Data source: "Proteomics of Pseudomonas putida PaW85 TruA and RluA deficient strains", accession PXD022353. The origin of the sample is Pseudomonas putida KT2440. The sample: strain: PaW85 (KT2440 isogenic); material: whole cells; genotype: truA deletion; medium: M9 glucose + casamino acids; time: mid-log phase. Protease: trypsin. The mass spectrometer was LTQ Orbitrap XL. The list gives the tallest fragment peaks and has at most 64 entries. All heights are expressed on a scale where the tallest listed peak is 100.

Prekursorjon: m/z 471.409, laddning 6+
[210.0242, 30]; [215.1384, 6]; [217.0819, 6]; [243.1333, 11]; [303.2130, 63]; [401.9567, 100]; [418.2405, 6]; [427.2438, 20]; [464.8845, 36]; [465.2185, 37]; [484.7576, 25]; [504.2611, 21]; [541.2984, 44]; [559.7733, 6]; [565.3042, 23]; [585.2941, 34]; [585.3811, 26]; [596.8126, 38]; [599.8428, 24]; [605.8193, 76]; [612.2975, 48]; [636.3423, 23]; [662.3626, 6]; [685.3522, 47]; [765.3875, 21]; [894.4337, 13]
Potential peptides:
* LKEAGADINTGEDWIELDMHGKRPK | 90%
PTMs: none | Molecular formula: C122H195N35O40S | Bonds covered: 8 of 24 | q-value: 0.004 | From protein: UDP-N-acetylglucosamine 1-carboxyvinyltransferase (murA, Q88P88) | Species: Pseudomonas putida | Observed mass: 2822.410 Da | Residues the ladder does not order: L1-D7, I8-G11, E12-W14, M19-H20, G21-K25
Peak assignments: 215.1384 is internal IE-CO | 243.1333 is internal IE | 427.2438 is y7^2 | 484.7576 is y8^2 | 541.2984 is y9^2 | 585.2941 is y14^3 | 585.3811 is y5 | 596.8126 is y10-H2O^2 | 605.8193 is y10^2 | 662.3626 is y11^2 | 685.3522 is b7
Likely co-fragmented peptide: WSELEEAFDKR (3+, m/z 470.56): 303.2130 is y2 | 418.2405 is y3 | 565.3042 is y4 | 636.3423 is y5 | 765.3875 is y6 | 894.4337 is y7